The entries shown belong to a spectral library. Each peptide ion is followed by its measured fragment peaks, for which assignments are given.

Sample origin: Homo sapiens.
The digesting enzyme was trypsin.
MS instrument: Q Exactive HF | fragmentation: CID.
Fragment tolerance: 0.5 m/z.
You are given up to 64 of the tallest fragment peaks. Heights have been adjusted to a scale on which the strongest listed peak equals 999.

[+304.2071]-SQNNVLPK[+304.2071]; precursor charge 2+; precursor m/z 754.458
305.2[63], 388.3[42], 392.3[49] "b1", 404.2[56], 432.2[44], 434.3[44] "y1-NH3", 451.3[159] "y1", 452.3[64] "y1 M+1"
491.5[41], 525.4[61], 547.3[68], 548.4[999] "y2", 549.3[117] "y2 M+1", 562.4[52], 565.4[45], 567.3[86]
575.9[84], 621.4[56], 632.4[189], 634.4[57] "b3", 648.8[90], 661.4[220] "y3", 662.4[66] "y3 M+1", 680.4[43]
690.5[49], 702.1[113], 718.6[56], 719.5[206], 721.6[89], 722.3[208], 723.1[77], 724.2[68]
727.7[52], 728.5[56], 732.3[67], 733.3[41], 736.5[565], 737.5[203], 740.1[41], 745.8[410] "p-H2O 2+"
746.8[44], 748.4[45] "b4", 819.3[65], 847.4[419] "b5", 848.4[52] "b5 M+1", 888.5[45], 894.5[155], 929.2[71]
960.5[981] "b6", 961.5[196] "b6 M+1", 988.6[59] "y6", 1015.4[42], 1050.8[186], 1051.9[143], 1052.8[283], 1053.7[138]
1278.6[77], 1347.7[122], 1348.7[68], 1349.7[60], 1350.7[291], 1351.7[117], 1352.7[184], 1353.7[72]
Assignment confidence: 0.99

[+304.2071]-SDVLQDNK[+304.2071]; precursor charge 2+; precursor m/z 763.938
392.3[117] "b1", 451.3[399] "y1", 474.8[112], 507.3[613] "b2", 548.3[151] "y2-NH3", 565.4[944] "y2", 566.4[99] "y2 M+1", 606.4[407] "b3"
662.5[111], 663.5[115], 680.4[357] "y3", 692.2[105], 703.8[113], 710.7[128], 711.5[228], 715.2[218]
718.3[117], 719.4[470] "b4", 720.5[133] "b4 M+1", 722.7[106], 723.6[129], 728.7[425], 729.4[100], 730.7[130]
731.8[669], 732.5[338], 733.5[223], 734.6[121], 737.4[249], 741.6[296], 742.6[229], 743.4[117]
745.7[204], 746.4[545], 747.3[155], 748.5[130], 752.0[178], 753.0[170], 754.9[749] "p-H2O 2+", 755.5[605]
791.4[141] "y4-NH3", 808.4[277] "y4", 847.5[391] "b5", 921.5[405] "y5", 962.5[999] "b6", 963.5[178] "b6 M+1", 984.0[189], 1020.6[556] "y6"
1021.6[101] "y6 M+1", 1065.7[120], 1066.8[154], 1067.7[149], 1076.5[287] "b7", 1135.6[150] "y7", 1222.7[102], 1297.7[201]
1365.7[183], 1366.7[527], 1367.7[281], 1368.7[228], 1369.7[841], 1370.8[298], 1371.8[605], 1372.7[278]
Assignment confidence: 0.99

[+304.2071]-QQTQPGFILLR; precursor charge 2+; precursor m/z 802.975
387.2[154], 404.3[129], 405.4[166] "a1", 433.2[414] "b1", 451.3[189], 452.3[141], 528.5[174], 561.3[243] "b2"
602.9[226], 622.4[290], 640.0[129], 662.4[265] "b3", 679.7[306], 688.8[335], 700.5[125], 703.4[215]
718.4[135] "y6", 722.4[127], 746.5[212], 749.7[140], 759.1[140], 768.3[130], 770.3[161], 771.0[394]
772.5[339] "b4-H2O", 780.9[269], 781.8[178], 785.5[744], 786.4[386], 787.8[136], 790.5[984] "b4", 791.5[216] "b4 M+1"
794.3[987] "p-H2O 2+", 795.0[441], 815.5[954] "y7", 816.5[207] "y7 M+1", 912.4[131], 917.6[131], 943.6[346] "y8", 944.6[178]
987.5[129], 1025.6[144], 1044.6[529] "y9", 1091.6[179] "b7", 1138.6[354], 1155.7[178], 1172.6[659] "y10", 1173.7[133] "y10 M+1"
1204.6[148] "b8", 1221.6[196], 1239.7[335], 1317.7[159] "b9", 1358.8[166], 1375.8[197], 1376.7[527], 1430.8[251] "b10"
1443.8[215], 1444.8[739], 1445.8[518], 1446.8[321], 1447.8[946], 1448.8[444], 1449.9[999], 1450.8[467]
Assignment confidence: 0.99

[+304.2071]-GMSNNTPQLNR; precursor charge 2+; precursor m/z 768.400
362.2[116] "b1", 465.3[76] "a2", 493.2[111] "b2", 580.3[57] "b3", 593.3[66], 610.3[120] "y5-NH3", 627.3[430] "y5", 628.2[52] "y5 M+1"
651.3[101], 653.5[74], 668.4[87], 694.4[132] "b4", 695.4[59] "b4 M+1", 704.4[88], 716.0[144], 718.3[165]
724.4[57], 725.5[60], 727.3[57], 728.4[253] "y6", 732.9[187], 734.1[56], 735.5[60], 736.5[156]
737.6[115], 738.6[98], 741.7[999], 742.5[144], 745.7[68], 746.4[298], 747.0[183], 750.4[579]
751.3[191], 753.6[73], 756.4[93], 759.3[148] "p-H2O 2+", 760.0[705], 808.4[216] "b5", 842.4[82] "y7", 865.3[194]
881.4[69] "a6", 891.5[71] "b6-H2O", 909.4[502] "b6", 910.3[62] "b6 M+1", 956.5[67] "y8", 1043.5[226] "y9", 1134.5[82] "b8", 1135.5[56] "b8 M+1"
1174.5[105] "y10", 1231.6[99], 1247.6[72] "b9", 1306.6[157], 1361.6[173] "b10", 1362.6[107] "b10 M+1", 1363.6[83], 1374.6[164]
1375.6[389], 1376.6[173], 1377.7[273], 1378.7[721], 1379.7[661], 1380.7[596], 1381.6[463], 1382.6[97]
Assignment confidence: 0.99